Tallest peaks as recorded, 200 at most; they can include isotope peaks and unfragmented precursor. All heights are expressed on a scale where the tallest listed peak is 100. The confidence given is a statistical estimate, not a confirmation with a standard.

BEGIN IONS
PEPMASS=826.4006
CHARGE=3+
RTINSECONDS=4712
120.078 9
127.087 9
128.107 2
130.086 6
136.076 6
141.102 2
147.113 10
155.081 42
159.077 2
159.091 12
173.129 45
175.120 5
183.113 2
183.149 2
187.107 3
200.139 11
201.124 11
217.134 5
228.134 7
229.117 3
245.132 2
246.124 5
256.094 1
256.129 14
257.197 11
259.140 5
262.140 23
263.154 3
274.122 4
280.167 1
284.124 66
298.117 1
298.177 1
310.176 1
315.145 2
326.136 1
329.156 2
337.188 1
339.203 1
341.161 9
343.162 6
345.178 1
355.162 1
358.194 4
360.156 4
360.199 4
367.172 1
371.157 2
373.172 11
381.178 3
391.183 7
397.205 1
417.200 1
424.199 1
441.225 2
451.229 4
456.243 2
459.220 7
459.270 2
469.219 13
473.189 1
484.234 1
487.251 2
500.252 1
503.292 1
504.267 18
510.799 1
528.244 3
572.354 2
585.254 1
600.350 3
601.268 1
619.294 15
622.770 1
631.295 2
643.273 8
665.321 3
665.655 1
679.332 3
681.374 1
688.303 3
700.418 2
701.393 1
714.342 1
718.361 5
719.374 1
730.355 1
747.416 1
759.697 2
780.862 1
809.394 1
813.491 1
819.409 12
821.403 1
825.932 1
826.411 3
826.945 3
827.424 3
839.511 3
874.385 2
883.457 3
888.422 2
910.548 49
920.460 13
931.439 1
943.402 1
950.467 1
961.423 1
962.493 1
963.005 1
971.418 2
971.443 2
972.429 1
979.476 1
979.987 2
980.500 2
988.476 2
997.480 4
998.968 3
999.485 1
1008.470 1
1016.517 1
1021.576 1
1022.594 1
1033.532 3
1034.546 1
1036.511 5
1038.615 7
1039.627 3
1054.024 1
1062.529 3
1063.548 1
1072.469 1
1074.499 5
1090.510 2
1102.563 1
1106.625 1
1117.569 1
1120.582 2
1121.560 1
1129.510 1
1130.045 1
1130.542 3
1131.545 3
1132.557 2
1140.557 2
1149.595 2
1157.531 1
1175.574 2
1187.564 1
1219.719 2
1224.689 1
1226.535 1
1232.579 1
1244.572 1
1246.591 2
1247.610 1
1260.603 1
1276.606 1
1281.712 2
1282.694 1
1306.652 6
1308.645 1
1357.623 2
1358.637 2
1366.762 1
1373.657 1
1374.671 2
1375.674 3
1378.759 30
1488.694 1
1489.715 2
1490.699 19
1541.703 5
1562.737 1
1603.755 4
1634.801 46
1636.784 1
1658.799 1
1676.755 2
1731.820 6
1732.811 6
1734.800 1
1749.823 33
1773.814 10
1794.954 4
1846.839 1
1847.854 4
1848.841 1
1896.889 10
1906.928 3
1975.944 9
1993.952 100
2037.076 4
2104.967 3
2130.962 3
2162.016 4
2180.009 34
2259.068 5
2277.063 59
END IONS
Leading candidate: SLPGEPFN(+0.98)GRDWSLTTVDLEN(+0.98)K, probability 0.98
Chemical formula: C109H165N27O39 | Calculated mass: 2476.1758 Da | Precursor error: +1.7 ppm | Bond coverage: 17 of 21 | Protein: Nitric-oxide reductase (MELA_02434, A0A564ZL33) | Protein positions: 277-298 | Species: Candidatus Methylomirabilis | Measured neutral mass: 2476.180 Da | Order not shown by the fragments: S1-L2, G4-E5, G9-D11
Fragment annotation:
127.087: int PG-CO
130.086: y1-NH3
147.113: y1
155.081: int PG
159.091: imm. W
173.129: a2
183.113: b2-H2O
201.124: b2
229.117: int DL
262.140: y2
280.167: b3-H2O
284.124: int PGE
298.177: b3
329.156: int N(+0.98)GR
337.188: b4-H2O
360.156: int PFN(+0.98)
373.172: y3-H2O
381.178: int PGEP
391.183: y3
397.205: int LPGE
417.200: int TTVD
473.189: int DLEN(+0.98)
504.267: y4
528.244: int PGEPF
619.294: y5
643.273: int PGEPFN(+0.98)
688.303: int PFN(+0.98)GRD
718.361: y6
759.697: y20^3+
809.394: y14-NH3^2+
819.409: y7
920.460: y8
988.476: y17-H2O^2+
997.480: y17^2+
1016.517: y9-NH3
1033.532: y9
1090.510: y19^2+
1102.563: y10-H2O
1120.582: y10
1157.531: b21-NH3^2+
1306.652: y11
1357.623: b12
1358.637: b12 iso1
1634.801: y14
1731.820: y15-H2O
1732.811: y15-H2O iso1
1749.823: y15
1896.889: y16
1975.944: y17-H2O
1993.952: y17
2104.967: y18-H2O
2162.016: y19-H2O
2180.009: y19
2259.068: y20-H2O
2277.063: y20

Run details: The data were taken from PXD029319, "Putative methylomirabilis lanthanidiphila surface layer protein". Organism of origin: Candidatus Methylomirabilis lanthanidiphila. The protease used was trypsin. MS/MS acquired on Q Exactive.